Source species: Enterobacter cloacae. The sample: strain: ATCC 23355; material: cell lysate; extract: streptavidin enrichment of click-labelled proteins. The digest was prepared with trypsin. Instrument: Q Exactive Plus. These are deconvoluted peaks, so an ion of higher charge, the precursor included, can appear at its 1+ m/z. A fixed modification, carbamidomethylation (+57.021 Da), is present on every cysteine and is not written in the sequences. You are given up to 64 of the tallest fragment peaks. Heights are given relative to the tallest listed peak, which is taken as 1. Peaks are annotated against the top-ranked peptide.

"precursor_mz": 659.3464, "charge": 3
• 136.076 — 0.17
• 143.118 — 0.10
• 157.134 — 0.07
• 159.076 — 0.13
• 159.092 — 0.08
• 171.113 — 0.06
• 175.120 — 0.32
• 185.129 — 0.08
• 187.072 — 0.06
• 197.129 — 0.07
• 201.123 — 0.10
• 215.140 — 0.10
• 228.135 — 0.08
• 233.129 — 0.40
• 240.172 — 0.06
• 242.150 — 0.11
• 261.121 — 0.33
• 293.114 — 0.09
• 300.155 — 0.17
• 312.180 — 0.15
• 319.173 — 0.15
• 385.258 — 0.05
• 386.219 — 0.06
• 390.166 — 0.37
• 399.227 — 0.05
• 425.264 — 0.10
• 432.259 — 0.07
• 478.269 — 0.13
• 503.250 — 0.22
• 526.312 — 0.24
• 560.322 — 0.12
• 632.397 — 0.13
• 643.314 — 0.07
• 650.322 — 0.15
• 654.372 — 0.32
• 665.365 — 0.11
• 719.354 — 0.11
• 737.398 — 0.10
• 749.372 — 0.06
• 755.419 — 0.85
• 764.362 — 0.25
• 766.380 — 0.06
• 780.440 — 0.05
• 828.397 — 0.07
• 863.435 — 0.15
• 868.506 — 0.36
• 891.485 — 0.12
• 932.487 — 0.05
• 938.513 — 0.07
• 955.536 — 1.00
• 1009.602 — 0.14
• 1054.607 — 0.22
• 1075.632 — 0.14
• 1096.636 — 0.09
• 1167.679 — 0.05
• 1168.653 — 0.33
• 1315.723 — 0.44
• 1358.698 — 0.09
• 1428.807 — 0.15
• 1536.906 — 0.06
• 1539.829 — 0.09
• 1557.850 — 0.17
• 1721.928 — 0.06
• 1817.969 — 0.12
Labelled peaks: 136.076 -> imm Y; 159.076 -> b2+; 175.120 -> y1+; 197.129 -> int LT-H2O; 201.123 -> int SL; 215.140 -> int LT; 228.135 -> a3+; 293.114 -> int YE; 312.180 -> y2+; 319.173 -> y5-NH3++; 390.166 -> int PYE; 425.264 -> y3+; 478.269 -> y8++; 503.250 -> int PYEI; 526.312 -> y4+; 643.314 -> b6-H2O+; 650.322 -> int PYEIF; 654.372 -> y5+; 755.419 -> y6+; 764.362 -> int PYEIFN; 868.506 -> y7+; 938.513 -> y8-NH3+; 955.536 -> y8+; 1054.607 -> y9+; 1168.653 -> y10+; 1315.723 -> y11+; 1428.807 -> y12+; 1539.829 -> y13-H2O+; 1557.850 -> y13+; 1817.969 -> y15+
Possible identities: {"GTPYEIFNVSLTQTLHR": 0.99}
Elemental formula: C89H138N24O27; Monoisotopic mass: 1975.0163 Da; Matched intensity: 67%; Backbone bonds with an ion: 14 of 16; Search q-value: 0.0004; From protein: Protein-export membrane protein SecF (secF, A0A144NP45); Position in protein: 231-247; Protein's organism: Enterobacter cloacae; Observed mass: 1975.017 Da; Order not fixed by the main ion series: G1-T2, P3-Y4